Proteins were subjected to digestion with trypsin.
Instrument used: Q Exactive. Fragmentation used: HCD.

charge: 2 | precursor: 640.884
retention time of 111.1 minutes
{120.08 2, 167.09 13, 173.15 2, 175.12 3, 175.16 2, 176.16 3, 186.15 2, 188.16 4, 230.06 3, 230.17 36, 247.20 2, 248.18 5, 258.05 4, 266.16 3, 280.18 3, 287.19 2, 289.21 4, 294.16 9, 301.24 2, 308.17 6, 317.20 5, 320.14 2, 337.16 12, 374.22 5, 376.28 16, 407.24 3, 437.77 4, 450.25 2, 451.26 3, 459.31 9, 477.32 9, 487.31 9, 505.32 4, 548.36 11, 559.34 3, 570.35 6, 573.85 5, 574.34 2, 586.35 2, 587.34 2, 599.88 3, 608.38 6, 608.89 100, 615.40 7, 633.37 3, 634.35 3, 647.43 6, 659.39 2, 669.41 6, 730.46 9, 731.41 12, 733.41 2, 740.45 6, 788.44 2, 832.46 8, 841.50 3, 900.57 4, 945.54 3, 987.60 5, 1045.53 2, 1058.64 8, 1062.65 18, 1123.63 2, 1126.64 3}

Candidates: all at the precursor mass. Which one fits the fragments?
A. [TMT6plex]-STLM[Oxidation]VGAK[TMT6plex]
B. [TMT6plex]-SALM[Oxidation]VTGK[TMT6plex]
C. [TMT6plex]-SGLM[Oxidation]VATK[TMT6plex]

Answer C: [TMT6plex]-SGLM[Oxidation]VATK[TMT6plex]. Matched b and y ions stand at 2 for A, 2 for B and 9 for C.

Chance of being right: 0.99
Identified fragments: [(608.89, "precursor-CH4SO++"), (230.17, "tag ion"), (376.28, "y1"), (548.36, "y3"), (487.31, "b3"), (459.31, "a3"), (477.32, "y2"), (730.46, "y5-CH4SO"), (669.41, "b5-CH4SO"), (570.35, "b4-CH4SO"), (647.43, "y4"), (740.45, "b6-CH4SO"), (317.20, "b1"), (374.22, "b2"), (289.21, "a1"), (900.57, "y7-CH4SO"), (841.50, "b7-CH4SO"), (634.35, "b4"), (733.41, "b5")]